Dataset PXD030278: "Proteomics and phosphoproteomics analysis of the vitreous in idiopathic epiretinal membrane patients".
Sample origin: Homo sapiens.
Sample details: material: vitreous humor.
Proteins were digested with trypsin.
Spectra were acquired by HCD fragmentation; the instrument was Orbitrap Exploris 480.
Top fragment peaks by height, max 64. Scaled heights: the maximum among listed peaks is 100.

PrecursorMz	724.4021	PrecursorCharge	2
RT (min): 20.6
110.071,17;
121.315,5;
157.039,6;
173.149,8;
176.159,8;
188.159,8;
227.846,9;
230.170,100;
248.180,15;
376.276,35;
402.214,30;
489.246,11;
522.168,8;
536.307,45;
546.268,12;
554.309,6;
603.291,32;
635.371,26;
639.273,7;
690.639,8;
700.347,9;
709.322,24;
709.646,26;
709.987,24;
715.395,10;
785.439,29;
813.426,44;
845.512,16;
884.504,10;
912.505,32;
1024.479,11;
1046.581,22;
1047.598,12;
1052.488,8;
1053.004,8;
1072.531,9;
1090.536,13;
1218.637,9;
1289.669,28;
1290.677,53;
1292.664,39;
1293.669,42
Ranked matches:
1. [+229.1629]-GDSGGPLVC[+57.0215]K[+229.1629] | firm, 99%
Monoisotopic mass: 1446.7906 Da
Explained intensity: 51%
Precursor neutral mass: 1446.790 Da
Residues whose order the peaks leave open: G1-D2
Fragment assignments: 376.276: y1 | 536.307: y2 | 635.371: y3 | 845.512: y5 | 1046.581: y8 | 402.214: b2 | 489.246: b3 | 546.268: b4 | 603.291: b5 | 700.347: b6 | 813.426: b7 | 912.505: b8 | 1072.531: b9 | 884.504: a8 | 715.395: precursor-H2O 2+ | 230.170: cleaved tag